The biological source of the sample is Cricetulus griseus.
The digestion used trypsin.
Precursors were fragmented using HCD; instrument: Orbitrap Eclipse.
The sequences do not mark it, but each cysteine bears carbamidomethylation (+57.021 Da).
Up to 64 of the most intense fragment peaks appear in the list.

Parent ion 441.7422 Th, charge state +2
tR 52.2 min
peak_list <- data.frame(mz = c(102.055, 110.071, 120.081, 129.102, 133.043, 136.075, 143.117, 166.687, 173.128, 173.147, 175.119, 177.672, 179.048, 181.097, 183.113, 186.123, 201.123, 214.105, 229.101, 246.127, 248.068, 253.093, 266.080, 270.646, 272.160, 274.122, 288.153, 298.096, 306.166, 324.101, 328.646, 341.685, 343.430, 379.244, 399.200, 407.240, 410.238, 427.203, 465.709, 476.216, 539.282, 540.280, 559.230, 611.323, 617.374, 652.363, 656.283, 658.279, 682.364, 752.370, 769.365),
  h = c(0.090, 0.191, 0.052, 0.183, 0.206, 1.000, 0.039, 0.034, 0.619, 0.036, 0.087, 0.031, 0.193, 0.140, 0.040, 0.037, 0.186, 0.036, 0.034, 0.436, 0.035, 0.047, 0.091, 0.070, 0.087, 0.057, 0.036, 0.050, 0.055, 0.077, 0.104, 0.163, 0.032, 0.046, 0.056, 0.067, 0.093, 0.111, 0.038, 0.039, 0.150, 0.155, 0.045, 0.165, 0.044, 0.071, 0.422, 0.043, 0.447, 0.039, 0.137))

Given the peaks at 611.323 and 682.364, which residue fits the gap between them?
A residue mass of 71.037, that of alanine (A), matches the observed gap of 71.041.

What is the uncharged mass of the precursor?
881.470 Da. Working: subtract the proton mass 1.00728 from the m/z, then multiply by 2.

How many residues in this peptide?
8 residues long.

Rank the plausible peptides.
SLAALHDR
Match probability: 98%

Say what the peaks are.
imm(H) at 110.071 | a2 at 173.128 | y1 at 175.119 | b2-H2O at 183.113 | b2 at 201.123 | y4 2+ at 270.646 | b3 at 272.160 | y5 2+ at 306.166 | y6 2+ at 341.685 | y3 at 427.203 | y4 at 540.280 | y5 at 611.323 | y6 at 682.364

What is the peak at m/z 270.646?
m/z 270.646 = y4 2+; the last 4 residues (LHDR), charge 2+.

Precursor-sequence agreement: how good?
Calculated m/z: 441.7432; error: -2.3 ppm.

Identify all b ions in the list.
b2 and b3.